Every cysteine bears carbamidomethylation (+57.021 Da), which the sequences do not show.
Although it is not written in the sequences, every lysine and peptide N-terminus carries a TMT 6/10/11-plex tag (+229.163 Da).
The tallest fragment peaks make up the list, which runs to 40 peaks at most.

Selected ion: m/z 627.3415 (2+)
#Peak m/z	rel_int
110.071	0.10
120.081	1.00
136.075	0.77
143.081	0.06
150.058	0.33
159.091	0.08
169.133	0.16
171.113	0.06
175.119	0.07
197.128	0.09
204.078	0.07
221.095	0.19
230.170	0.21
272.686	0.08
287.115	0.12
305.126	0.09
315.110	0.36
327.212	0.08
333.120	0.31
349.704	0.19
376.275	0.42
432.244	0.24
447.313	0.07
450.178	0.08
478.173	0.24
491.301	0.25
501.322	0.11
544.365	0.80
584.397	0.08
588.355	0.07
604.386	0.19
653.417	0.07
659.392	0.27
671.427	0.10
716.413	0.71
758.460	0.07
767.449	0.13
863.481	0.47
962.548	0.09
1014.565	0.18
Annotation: y1 at 150.058; y2 at 221.095; b3 at 501.322; b4 at 588.355; b5 at 716.413; b6 at 863.481; b7 at 962.548; imm(F) at 120.081; whole tag at 230.170
Interpretation: GTLSQFVAAM 99%
Modifications: only the fixed ones | Theoretical neutral mass: 1252.6688 Da | Precursor mass error: -0.3 ppm | Bonds covered: 7 of 9 | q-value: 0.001 | From protein: Tripartite tricarboxylate transporter substrate binding protein (DQK91_20505, A0A6P1ZAL9) | Species: Oceanidesulfovibrio marinus | Cleavage: one end was not made by the enzyme

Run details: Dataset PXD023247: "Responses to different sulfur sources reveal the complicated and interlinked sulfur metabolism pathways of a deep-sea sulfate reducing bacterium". Species sampled: Oceanidesulfovibrio marinus. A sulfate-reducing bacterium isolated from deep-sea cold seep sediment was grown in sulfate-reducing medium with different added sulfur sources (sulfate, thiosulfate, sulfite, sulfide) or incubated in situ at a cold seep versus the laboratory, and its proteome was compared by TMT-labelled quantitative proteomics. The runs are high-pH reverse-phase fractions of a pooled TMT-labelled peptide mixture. Sample conditions: run type: fraction series; strain: CS1; material: cells. The protein sample was treated with trypsin for digestion. Note that the data were acquired on Q Exactive Plus with HCD fragmentation.